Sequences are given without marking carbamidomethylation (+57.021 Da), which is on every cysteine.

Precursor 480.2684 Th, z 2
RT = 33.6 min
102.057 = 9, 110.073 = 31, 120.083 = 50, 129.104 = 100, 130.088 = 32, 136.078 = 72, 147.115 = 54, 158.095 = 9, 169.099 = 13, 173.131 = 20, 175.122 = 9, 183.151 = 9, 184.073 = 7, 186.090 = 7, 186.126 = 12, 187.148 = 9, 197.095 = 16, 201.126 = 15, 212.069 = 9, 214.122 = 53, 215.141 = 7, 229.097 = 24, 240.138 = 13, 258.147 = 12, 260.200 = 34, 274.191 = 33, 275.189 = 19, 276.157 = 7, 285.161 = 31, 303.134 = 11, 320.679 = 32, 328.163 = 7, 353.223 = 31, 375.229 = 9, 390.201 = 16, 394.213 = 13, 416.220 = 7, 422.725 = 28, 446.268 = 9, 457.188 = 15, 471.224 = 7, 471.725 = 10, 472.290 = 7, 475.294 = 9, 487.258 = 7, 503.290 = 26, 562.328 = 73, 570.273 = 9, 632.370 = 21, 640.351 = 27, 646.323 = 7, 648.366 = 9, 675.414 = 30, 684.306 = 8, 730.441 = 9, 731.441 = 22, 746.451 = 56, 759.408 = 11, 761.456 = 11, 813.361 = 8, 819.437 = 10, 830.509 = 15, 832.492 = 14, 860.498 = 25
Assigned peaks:
| m/z | ion |
|---|---|
| 147.115 | y1 |
| 260.200 | y2 |
| 375.229 | y3 |
| 446.268 | y4 |
| 632.370 | y6 |
| 731.441 | y7 |
| 229.097 | b2 |
| 328.163 | b3 |
| 129.104 | y1-H2O |
| 130.088 | y1-NH3 |
| 212.069 | b2-NH3 |
Peptide matches:
1. NNVSVAN(deam)LK (prob. 99%)
Mods: deamidation on N7; Molecular formula: C40H70N12O15; Monoisotopic mass: 958.5084 Da; Protein's organism: Carnobacterium maltaromaticum; Neutral mass: 958.522 Da

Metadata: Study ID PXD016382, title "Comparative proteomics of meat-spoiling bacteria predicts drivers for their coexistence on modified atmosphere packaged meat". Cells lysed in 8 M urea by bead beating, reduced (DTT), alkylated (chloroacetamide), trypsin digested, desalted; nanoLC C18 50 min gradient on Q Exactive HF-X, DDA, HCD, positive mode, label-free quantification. Experimental condition: material: bacterial cells; medium: meat simulation medium; time: exponential growth phase. The peptides come from proteins digested with trypsin. The fragmentation method was HCD, and the measurements were made on Q Exactive HF-X.